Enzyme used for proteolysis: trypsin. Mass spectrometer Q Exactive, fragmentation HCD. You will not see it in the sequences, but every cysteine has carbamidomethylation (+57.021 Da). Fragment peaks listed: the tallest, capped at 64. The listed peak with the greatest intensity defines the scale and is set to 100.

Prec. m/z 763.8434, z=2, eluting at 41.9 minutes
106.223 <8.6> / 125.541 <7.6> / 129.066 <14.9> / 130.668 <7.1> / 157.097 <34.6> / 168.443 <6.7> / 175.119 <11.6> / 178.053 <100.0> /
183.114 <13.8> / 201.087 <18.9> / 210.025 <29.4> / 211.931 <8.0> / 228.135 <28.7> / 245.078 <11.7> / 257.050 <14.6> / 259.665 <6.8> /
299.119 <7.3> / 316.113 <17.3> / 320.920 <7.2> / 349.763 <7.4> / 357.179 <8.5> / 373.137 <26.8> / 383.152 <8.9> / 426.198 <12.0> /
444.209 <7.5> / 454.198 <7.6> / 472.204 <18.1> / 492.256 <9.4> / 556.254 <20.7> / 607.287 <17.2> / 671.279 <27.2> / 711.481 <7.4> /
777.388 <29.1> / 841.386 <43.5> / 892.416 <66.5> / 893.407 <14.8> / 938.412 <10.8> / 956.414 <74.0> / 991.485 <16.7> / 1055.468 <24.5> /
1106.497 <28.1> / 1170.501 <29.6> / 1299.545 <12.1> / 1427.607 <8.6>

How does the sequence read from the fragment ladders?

The precursor appears at m/z 763.8434 with charge 2+; its neutral mass is 1525.672 Da.

For the y series, read from the C-terminus and start from water plus a proton (19.018):
y1 175.119: +156.101 = R
y(n) 556.254: +381.135 = a stretch that the mass alone does not identify
y(n) 671.279: +115.025 = D
y(n) 841.386: +170.107 = possibly A + V, or G + L/I (order not shown)
y(n) 956.414: +115.028 = D
y(n) 1055.468: +99.054 = V
y(n) 1170.501: +115.033 = D
y(n) 1299.545: +129.044 = E
y(n) 1427.607: +128.062 = possibly Q, or A + G (order not shown)
MH+ - last y ion: 99.07 = V

b series, reading in from the N-terminus, initial value a proton (1.007):
b(n) 157.097: +156.090 = possibly R, or G + V (order not shown)
b(n) 228.135: +71.038 = A
b(n) 357.179: +129.044 = E
b(n) 472.204: +115.025 = D

Across the two ladders, b 157.097 to the complement of y 1427.607: 57.02 = G

What the steps support is VGAEDVD[gap 170.107]D[gap 381.135]R; they leave the rest open.

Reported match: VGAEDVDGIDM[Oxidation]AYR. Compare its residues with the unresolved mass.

- GI: calculated 170.106, observed 170.107
- M[Oxidation]AY: calculated 381.136, observed 381.135
Calculated mass 1525.672 Da; observed 1525.672 Da.

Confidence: 0.99
Fragment matches: 129.066: int. GA, 157.097: b2, 175.119: y1, 201.087: int. AE, 228.135: b3, 245.078: int. ED, 316.113: int. AED, 357.179: b4, 373.137: int. GAED, 444.209: a5, 454.198: b5-H2O, 472.204: b5, 492.256: y4-CH4SO, 556.254: y4, 671.279: y5, 777.388: y7-CH4SO, 841.386: y7, 892.416: y8-CH4SO, 938.412: y8-H2O, 956.414: y8, 991.485: y9-CH4SO, 1055.468: y9, 1170.501: y10, 1299.545: y11, 1427.607: y13